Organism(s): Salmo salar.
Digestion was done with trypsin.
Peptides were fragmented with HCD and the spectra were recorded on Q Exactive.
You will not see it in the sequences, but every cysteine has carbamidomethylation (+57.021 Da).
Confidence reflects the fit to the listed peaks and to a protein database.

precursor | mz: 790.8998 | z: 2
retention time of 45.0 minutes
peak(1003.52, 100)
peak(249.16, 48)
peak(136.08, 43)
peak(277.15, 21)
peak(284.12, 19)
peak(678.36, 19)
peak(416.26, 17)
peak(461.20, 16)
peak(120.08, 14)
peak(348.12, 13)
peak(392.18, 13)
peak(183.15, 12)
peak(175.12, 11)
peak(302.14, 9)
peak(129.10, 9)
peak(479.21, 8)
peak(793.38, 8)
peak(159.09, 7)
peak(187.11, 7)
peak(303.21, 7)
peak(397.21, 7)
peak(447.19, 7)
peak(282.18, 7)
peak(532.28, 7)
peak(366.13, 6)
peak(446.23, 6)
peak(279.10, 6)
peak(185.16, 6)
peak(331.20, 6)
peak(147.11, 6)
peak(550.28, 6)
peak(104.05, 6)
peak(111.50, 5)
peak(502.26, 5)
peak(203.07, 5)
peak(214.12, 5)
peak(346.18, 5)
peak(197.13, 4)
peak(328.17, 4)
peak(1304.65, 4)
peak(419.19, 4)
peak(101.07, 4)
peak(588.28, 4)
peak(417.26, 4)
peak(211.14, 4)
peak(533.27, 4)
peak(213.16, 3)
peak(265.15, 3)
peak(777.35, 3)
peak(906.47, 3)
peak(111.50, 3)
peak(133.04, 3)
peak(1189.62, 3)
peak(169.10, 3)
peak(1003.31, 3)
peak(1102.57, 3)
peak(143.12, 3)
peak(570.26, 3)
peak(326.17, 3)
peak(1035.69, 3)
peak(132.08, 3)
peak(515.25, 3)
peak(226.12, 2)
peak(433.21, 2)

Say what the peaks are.
101.07 = immonium Q, 120.08 = immonium F, 136.08 = immonium Y, 169.10 = internal-SV-H2O, 175.12 = y1, 183.15 = internal-PI-CO, 187.11 = internal-SV, 197.13 = internal-VP, 203.07 = internal-DS, 211.14 = internal-PI, 249.16 = a2, 277.15 = b2, 279.10 = internal-YD, 284.12 = internal-DSV-H2O, 302.14 = internal-DSV, 326.17 = internal-PID, 348.12 = internal-YDS-H2O, 366.13 = internal-YDS, 392.18 = b3, 416.26 = y3, 461.20 = b4-H2O, 479.21 = b4, 502.26 = y8(2+), 678.36 = y5, 793.38 = y6, 906.47 = y7, 1003.52 = y8, 1189.62 = y10, 1304.65 = y11

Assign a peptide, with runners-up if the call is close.
1) LYDSVPIDFDLQR, very high